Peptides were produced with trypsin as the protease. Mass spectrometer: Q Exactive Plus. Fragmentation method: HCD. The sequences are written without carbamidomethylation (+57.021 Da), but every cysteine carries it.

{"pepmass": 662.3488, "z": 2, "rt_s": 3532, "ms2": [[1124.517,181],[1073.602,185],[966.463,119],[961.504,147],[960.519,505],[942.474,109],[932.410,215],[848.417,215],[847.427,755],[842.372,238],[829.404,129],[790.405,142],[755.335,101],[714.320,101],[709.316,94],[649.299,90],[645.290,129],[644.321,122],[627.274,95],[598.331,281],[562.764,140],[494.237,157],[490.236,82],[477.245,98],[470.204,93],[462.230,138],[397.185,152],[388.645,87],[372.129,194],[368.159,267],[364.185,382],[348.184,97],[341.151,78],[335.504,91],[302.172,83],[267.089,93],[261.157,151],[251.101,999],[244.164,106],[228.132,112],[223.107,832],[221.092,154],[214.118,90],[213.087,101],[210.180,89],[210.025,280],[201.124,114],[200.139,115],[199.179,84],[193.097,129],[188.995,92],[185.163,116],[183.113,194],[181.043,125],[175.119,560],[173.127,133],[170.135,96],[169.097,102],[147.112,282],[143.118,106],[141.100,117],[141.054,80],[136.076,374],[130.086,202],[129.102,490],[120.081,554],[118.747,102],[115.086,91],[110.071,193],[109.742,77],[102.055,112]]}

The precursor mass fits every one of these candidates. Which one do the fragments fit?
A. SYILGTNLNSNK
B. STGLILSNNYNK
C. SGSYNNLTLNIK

A, that is, SYILGTNLNSNK. Matched b and y ions: 10 for A, 2 for B and 1 for C.

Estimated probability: 0.99
Assignments:
147.112  y1
261.157  y2
348.184  y3
462.230  y4
790.405  y7
847.427  y8
960.519  y9
1073.602  y10
251.101  b2
364.185  b3
129.102  y1-H2O
130.086  y1-NH3
829.404  y8-H2O
223.107  a2
136.076  immonium Y